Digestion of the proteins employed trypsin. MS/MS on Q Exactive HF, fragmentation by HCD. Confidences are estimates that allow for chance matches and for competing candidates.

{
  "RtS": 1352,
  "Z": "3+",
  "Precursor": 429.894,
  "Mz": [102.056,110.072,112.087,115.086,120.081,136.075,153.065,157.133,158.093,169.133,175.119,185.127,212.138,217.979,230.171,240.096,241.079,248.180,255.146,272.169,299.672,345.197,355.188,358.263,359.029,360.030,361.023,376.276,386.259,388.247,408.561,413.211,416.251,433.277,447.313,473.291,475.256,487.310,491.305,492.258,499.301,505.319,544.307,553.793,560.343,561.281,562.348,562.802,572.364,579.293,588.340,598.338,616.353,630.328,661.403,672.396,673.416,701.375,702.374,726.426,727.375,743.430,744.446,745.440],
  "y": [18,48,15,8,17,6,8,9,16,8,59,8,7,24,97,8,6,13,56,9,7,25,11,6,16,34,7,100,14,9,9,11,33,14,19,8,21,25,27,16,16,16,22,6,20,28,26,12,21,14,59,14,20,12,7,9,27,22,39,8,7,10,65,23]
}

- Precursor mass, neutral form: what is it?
  M = (m/z − 1.00728) × 3 = 1286.660 Da.

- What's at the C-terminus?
  K, lysine.

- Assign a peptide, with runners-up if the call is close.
  * [TMT6plex]-DFSM[Oxidation]ADK[TMT6plex] (99%)

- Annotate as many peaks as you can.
  120.081 immonium F, 230.171 whole tag, 345.197 b1, 355.188 y4 2+, 358.263 y1-H2O, 376.276 y1, 408.561 precursor-CH4SO 3+, 473.291 y2-H2O, 491.305 y2, 492.258 b2, 561.281 b3-H2O, 562.348 y3, 579.293 b3

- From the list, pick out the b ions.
  b1, b2 and b3.

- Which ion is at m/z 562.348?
  m/z 562.348: y3, the last 3 residues (ADK), charge 1+.